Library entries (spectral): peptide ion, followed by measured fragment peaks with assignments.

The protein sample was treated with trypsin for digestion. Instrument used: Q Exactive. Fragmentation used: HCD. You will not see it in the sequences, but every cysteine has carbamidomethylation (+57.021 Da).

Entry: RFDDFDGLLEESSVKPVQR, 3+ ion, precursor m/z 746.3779
166.086 13.6
169.133 12.5 internal PV-CO
175.119 20.4 y1
183.113 8.1
185.165 5.5
194.081 11.1
197.128 15.1 internal PV
200.139 16.9 internal VQ-CO
203.102 6.3
210.123 6.3
215.138 6.1 internal LE-CO
216.134 5.4
228.134 10.6 internal VQ
231.097 12.5 internal EE-CO
241.082 5.3 internal EE-H2O
243.134 13.1 internal LE
244.128 7.8
259.091 6.2 internal EE
271.143 8.6
296.197 7.6
299.139 10.8
314.201 9.7 y5 2+
317.149 13.2
340.151 9.2
372.179 6.3 internal LEE
407.244 5.3 y7 2+
419.203 10.0 b3
450.766 25.2 y8 2+
453.231 5.3
483.718 10.0 b8 2+
499.298 100.0 y4
515.290 14.9 y9 2+
523.286 5.5
534.230 22.2 b4
540.262 13.0 b9 2+
570.802 5.1 y10-H2O 2+
571.304 5.8 y10-NH3 2+
579.809 17.7 y10 2+
589.292 5.7
604.784 8.8 b10 2+
627.393 47.8 y5
632.327 17.7
636.350 13.5 y11 2+
639.325 10.1
639.828 20.7
669.295 6.5 b11 2+
681.297 7.2 b5
688.363 6.6
689.352 5.7
700.374 5.0
721.406 11.2 y13 2+
726.462 24.4 y6
734.346 12.4
734.705 8.1
735.361 8.1
736.888 6.2
737.384 7.7
740.375 22.4 prec-H2O 3+
740.706 37.6 prec-NH3 3+
796.322 23.0 b6
801.442 13.7
813.494 32.3 y7
821.389 13.3
828.442 6.0
831.458 10.4
833.409 12.8
852.454 14.0 y15 2+
853.339 43.1 b7
854.949 8.4
855.466 20.1
900.524 54.7 y8
932.474 5.2
938.437 9.7 a8
966.429 86.2 b8
968.451 30.5
1029.565 36.6 y9
1031.554 5.5
1033.521 6.1
1035.507 5.1
1038.581 15.0
1047.546 5.3
1051.517 6.8 a9
1067.519 8.6
1079.512 45.9 b9
1134.574 8.8
1140.600 5.8 y10-H2O
1158.606 30.9 y10
1208.554 24.5 b10
1235.657 5.5
1247.661 5.4
1261.684 6.9
1263.645 29.5
1271.700 9.7 y11
1278.639 5.7
1337.604 12.1 b11
1409.708 5.0
1493.635 7.1 b13-H2O
1511.667 7.6 b13
1582.732 5.5 a14
1610.740 15.4 b14
Certainty: confident, 99%

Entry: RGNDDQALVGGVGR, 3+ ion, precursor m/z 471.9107
101.071 7.8 Q immonium
102.055 7.4
110.071 6.3
112.087 4.0 R-NH3 immonium
115.087 5.2
120.081 24.6
127.086 3.2
129.065 3.7
129.102 55.5
130.086 5.4
136.076 7.5
143.081 4.7
143.118 13.6
147.113 7.9
155.081 3.9
157.133 5.3
158.092 3.8 y1-NH3
166.086 4.6
169.133 10.4
171.113 10.8
173.128 4.4
175.119 21.2 y1
183.112 3.4
185.091 3.1
185.128 6.0
185.164 7.6
187.108 3.6
187.144 4.0
191.085 6.5
197.129 5.0
199.107 27.3
200.139 18.3
201.124 4.8
203.102 3.6
204.134 4.2
213.086 3.7
213.160 5.9
219.079 8.9
219.133 6.8
228.134 7.6
229.117 3.1
233.132 17.8
242.150 3.1
244.092 3.2
244.165 3.9
253.117 14.1
258.144 3.7
261.126 4.4
262.150 4.0
272.170 5.3
288.202 3.6
298.176 14.7
311.171 3.4
316.186 100.0
338.176 3.5
343.646 4.2 b6 2+
355.233 3.3
376.152 3.6
379.161 5.8 b7 2+
388.227 7.7 y4
400.218 4.1
403.686 4.6
415.195 8.4
420.200 4.6
431.207 3.3
440.214 11.8
443.201 4.7 b4
445.252 53.6 y5
449.752 6.2
454.260 3.4
462.194 4.5
462.765 7.4
480.257 5.5
488.286 4.8
512.293 3.9
523.272 5.4
544.320 39.4 y6
558.224 9.8 b5
573.796 25.1
575.252 6.2
587.355 5.7
595.282 14.2
599.314 3.4
603.334 5.9
623.331 15.0
642.839 3.2
651.841 44.6
657.407 11.5 y7
665.285 6.7
686.284 18.9 b6
715.290 5.5
716.383 31.2
728.434 4.1 y8
729.324 8.9 a7
757.320 37.7 b7
787.420 18.9
788.413 5.0
829.379 3.3
842.409 4.7 a8
870.404 18.6 b8
Certainty: confident, 99%

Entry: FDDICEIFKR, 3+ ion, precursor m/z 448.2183
96.818 4.9
102.055 2.1 E immonium
103.054 3.8
110.072 4.8
120.081 100.0 F immonium
129.102 4.9
130.087 2.2
133.043 4.5 C(cam) immonium
136.075 3.4
141.102 2.3
143.118 1.5
144.102 6.6
147.113 3.6
149.023 1.4
157.134 1.4
158.092 1.3 y1-NH3
159.091 2.0
167.081 1.9
169.133 8.5
173.128 1.6
175.119 13.8 y1
180.038 1.4
183.113 2.9
183.149 2.9
185.055 1.4
187.107 2.1
191.118 2.6
197.128 15.0
199.108 3.4
199.180 1.3
201.123 14.0 internal DI-CO
203.066 1.6 internal DD-CO
207.112 16.4
211.143 2.3
217.097 6.9
219.149 4.6
221.128 1.4
224.140 1.4
227.102 6.5
227.174 1.4
229.118 6.3 internal DI
231.061 3.6 internal DD
233.165 2.5
235.107 14.7 a2
244.165 5.7
247.144 3.6
254.186 1.4
263.103 5.6 b2
274.121 1.3 internal IC
274.186 4.0
280.165 2.9
282.180 2.5
290.080 2.7 internal CE
296.196 6.9
303.214 2.6 y2
308.194 1.2
335.172 1.7
340.188 1.8
341.186 2.0
344.146 1.8 internal DDI
344.197 4.2
358.209 1.3
362.686 1.4
378.130 2.3 b3
387.270 8.0
395.268 2.3
403.164 1.5 internal ICE
417.719 1.4 y6-H2O 2+
420.150 1.3
424.183 1.9
426.723 12.6 y6 2+
430.187 1.7
443.265 4.2
450.282 9.0 y3
472.252 5.6
483.266 10.5 y7 2+
493.203 7.4
497.758 8.5
502.297 22.6
511.213 8.6
540.778 13.3 y8 2+
542.338 2.2
554.298 1.6
563.366 7.2 y4
571.320 5.5
573.312 1.5
589.283 2.4 y9-H2O 2+
598.291 17.7 y9 2+
606.280 3.8
615.380 10.9
624.298 12.9
655.329 3.3
686.342 9.5
692.407 10.7 y5
724.365 4.6
768.414 4.2
799.429 3.6
852.437 19.2 y6
897.460 2.3
898.489 2.3
Certainty: confident, 99%

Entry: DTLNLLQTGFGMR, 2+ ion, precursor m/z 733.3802
101.071 21.5 Q immonium
102.055 10.0
120.081 59.0 F immonium
129.102 100.0
136.076 28.5
141.102 7.1
143.118 10.9
157.133 7.4
167.081 9.9
169.097 10.4
169.133 9.6
171.112 8.0
173.128 10.9
175.119 25.9 y1
183.113 10.2
183.149 32.3
185.092 13.6
185.165 56.0
189.087 10.2 a2
193.097 28.4
197.128 16.5
199.071 7.4 b2-H2O
200.139 14.8
201.123 13.4
211.144 13.0
213.159 22.8
215.139 16.4
217.082 19.6 b2
225.123 8.4
228.134 25.2
233.095 6.9
240.097 6.9
242.149 16.9
242.186 25.4
243.134 6.6
258.145 8.1
268.165 15.5
270.180 13.0
280.165 21.1
288.203 10.8
298.139 12.5
298.175 9.4
301.151 11.2
306.181 37.3
311.170 7.7
312.155 23.2 b3-H2O
313.187 7.0
334.176 7.6
339.203 10.0
341.219 10.3 internal LNL
353.181 23.8
363.179 8.9 y3
371.190 10.8
387.271 8.5
399.167 7.5
414.279 9.8
422.238 10.8
440.253 7.3
444.209 20.4 b4
471.240 8.2
500.352 8.2
512.263 12.0
540.261 7.5 b5-NH3
557.293 23.9 b5
567.270 21.4 y5
604.854 12.6
613.338 6.8
618.385 6.6
640.373 26.1
664.336 8.0
668.315 31.2 y6
711.339 9.4
724.376 8.3 prec-H2O 2+
725.370 6.7
741.410 15.2
742.437 9.6
763.406 8.5
779.353 7.9 y7-NH3
781.382 7.4
796.375 52.8 y7
800.426 18.5
835.414 7.7
840.565 17.2
856.527 16.9
909.460 58.2 y8
934.507 6.6
938.577 78.5
982.491 7.3
985.566 24.5
1004.541 8.7 y9-H2O
1022.543 20.7 y9
1069.606 6.6
1098.651 23.5
1115.586 7.8
1132.596 12.4
1136.585 26.3 y10
1151.640 14.1
1226.721 7.8
1235.740 6.9
1279.741 11.8
Certainty: confident, 99%